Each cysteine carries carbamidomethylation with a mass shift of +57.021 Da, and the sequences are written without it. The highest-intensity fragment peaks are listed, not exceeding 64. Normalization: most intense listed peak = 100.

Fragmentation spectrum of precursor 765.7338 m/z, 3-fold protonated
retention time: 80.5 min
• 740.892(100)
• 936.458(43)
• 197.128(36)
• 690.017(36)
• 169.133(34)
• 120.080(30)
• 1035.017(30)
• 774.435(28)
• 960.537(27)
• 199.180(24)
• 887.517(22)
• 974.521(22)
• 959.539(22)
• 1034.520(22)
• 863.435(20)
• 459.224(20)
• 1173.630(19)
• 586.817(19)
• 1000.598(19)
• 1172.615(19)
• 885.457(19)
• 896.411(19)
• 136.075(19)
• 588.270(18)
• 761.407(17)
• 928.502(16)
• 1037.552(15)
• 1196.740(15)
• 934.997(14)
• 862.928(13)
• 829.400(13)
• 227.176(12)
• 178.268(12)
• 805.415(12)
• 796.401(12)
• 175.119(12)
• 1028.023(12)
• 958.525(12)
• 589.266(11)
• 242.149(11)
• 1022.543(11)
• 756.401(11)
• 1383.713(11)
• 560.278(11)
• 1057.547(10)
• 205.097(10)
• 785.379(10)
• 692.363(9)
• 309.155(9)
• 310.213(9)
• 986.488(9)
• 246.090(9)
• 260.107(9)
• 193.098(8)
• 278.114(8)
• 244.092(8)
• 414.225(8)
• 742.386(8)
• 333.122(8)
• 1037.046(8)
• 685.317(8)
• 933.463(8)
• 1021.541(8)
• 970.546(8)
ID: none found
Neutral mass: 2294.180 Da

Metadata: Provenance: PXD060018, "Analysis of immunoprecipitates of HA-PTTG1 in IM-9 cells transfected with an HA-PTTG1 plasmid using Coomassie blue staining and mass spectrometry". Sample organism: Homo sapiens. Experimental condition: strain: IM-9; material: cells; genotype: overexpression of HA-PTTG1; treatment: anti-HA immunoprecipitation (bait HA-PTTG1); extract: anti-HA agarose immunoprecipitate, SDS-PAGE gel bands. Proteins were subjected to digestion with trypsin. MS2 spectra: HCD, acquired on LTQ Orbitrap.